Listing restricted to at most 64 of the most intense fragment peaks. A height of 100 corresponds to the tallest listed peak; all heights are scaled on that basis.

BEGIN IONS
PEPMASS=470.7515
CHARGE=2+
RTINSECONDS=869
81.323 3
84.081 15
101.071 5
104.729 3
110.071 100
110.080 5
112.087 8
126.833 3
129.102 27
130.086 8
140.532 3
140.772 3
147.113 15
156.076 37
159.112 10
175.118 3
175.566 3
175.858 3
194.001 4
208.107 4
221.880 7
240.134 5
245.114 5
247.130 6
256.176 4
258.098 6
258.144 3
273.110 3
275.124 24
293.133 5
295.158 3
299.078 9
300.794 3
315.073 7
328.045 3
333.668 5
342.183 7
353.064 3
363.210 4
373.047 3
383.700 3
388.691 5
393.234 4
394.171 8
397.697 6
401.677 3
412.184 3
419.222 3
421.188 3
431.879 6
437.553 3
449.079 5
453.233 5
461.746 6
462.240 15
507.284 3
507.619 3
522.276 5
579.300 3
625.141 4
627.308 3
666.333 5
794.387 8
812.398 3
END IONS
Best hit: RVHEGSQK (99%)
Modified residues: none | Formula: C38H65N15O13 | Theoretical neutral mass: 939.4886 Da | Matched intensity: 51% | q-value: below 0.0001 | Source protein: TBC1 domain family member 4 (TBC1D4, O60343) | Position in protein: 325-332 | Organism: Homo sapiens | Order not fixed by the main ion series: R1-V2
Marked peaks: {"imm. H": 110.071, "y1-H2O+": 129.102, "y1+": 147.113, "imm. K-NH3": 84.081, "parent-NH3++": 462.240, "b7+": 794.387, "y1-NH3+": 130.086, "imm. R-NH3": 112.087, "parent-H2O++": 461.746, "b7++": 397.697, "b4+": 522.276, "imm. Q": 101.071, "b7-H2O++": 388.691, "b6++": 333.668, "b6+": 666.333, "b2+": 256.176, "b3+": 393.234, "b5+": 579.300, "y2-NH3+": 258.144, "y4+": 419.222}

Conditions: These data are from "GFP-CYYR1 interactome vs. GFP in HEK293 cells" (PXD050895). The material is from Homo sapiens. Experimental condition: strain: HEK293; material: cell lysate; extract: GFP-Trap affinity pull-down. Cleaved with trypsin. MS instrument: Q Exactive HF-X | fragmentation: HCD.